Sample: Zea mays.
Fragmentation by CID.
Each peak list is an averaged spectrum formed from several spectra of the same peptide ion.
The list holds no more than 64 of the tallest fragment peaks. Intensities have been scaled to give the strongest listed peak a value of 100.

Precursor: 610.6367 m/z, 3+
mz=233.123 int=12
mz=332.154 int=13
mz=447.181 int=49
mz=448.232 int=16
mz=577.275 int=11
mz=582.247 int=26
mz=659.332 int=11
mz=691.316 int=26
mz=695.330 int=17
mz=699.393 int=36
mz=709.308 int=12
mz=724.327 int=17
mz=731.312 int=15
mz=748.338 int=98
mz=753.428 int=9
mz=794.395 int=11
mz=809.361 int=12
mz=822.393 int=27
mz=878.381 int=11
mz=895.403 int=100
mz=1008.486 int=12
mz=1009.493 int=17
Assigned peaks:
448.232  y4+
577.275  y5+
691.316  y6+
748.338  y7+
895.403  y8+
1008.486  y9+
809.361  y14++
659.332  b6+
822.393  b7+
731.312  y7-NH3+
878.381  y8-NH3+
794.395  a7+
332.154  int PYA
447.181  int PYAD
Plausible peptides:
  VLPYADYIFGNETEAK, probability 0.99
Modified residues: none
Matched intensity: 74%
Backbone bonds with an ion: 8 of 15
Order taken from the database: V1-L2, P3-D6, T13-K16